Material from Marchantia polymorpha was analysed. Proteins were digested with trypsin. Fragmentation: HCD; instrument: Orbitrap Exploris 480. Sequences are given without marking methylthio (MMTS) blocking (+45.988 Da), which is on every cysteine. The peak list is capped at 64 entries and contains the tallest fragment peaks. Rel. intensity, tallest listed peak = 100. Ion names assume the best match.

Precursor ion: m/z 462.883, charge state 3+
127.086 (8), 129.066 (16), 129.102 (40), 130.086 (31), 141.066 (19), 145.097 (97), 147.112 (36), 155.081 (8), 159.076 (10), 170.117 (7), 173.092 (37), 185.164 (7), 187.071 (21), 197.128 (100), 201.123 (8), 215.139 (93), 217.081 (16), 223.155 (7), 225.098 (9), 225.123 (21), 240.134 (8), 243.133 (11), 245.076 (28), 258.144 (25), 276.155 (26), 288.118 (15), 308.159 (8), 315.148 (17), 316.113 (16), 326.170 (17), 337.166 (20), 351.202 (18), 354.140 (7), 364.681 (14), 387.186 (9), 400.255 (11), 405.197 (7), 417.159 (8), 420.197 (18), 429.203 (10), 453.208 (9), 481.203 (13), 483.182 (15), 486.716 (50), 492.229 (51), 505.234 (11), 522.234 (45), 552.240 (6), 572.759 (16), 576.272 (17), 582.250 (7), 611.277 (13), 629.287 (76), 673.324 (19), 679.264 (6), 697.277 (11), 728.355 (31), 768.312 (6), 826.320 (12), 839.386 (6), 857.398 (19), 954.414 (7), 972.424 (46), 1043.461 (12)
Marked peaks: 129.102 y1-H2O, 130.086 y1-NH3, 145.097 int(TA-CO), 147.112 y1, 155.081 int(TA-H2O), 159.076 int(AD-CO), 173.092 int(TA), 187.071 int(AD), 215.139 a2, 217.081 int(SE), 225.098 int(HS), 225.123 b2-H2O, 243.133 b2, 245.076 int(DE), 258.144 y2-H2O, 276.155 y2, 288.118 int(TAD), 315.148 y5 2+, 316.113 int(ADE), 326.170 b3-H2O, 354.140 int(HSE), 364.681 y6 2+, 387.186 y3-H2O, 405.197 y3, 417.159 int(TADE), 420.197 y7-H2O 2+, 429.203 y7 2+, 453.208 int(EVHS), 481.203 int(DEVH), 483.182 int(HSEE), 486.716 y8 2+, 492.229 y4, 522.234 y9 2+, 572.759 y10 2+, 611.277 y5-H2O, 629.287 y5, 728.355 y6, 839.386 y7-H2O, 857.398 y7, 954.414 y8-H2O, 972.424 y8, 1043.461 y9
Call: ELTADEVHSEEK
Match probability: 0.99
Modifications: none | Chemical formula: C57H91N15O25 | Theoretical neutral mass: 1385.6311 Da | Matched intensity: 76% | Cleavages seen: 10 of 11 | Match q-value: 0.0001 | Source protein: Uncharacterized protein (MARPO_0081s0068, A0A2R6WKH0) | Observed mass: 1385.627 Da | Order taken from the database: E1-L2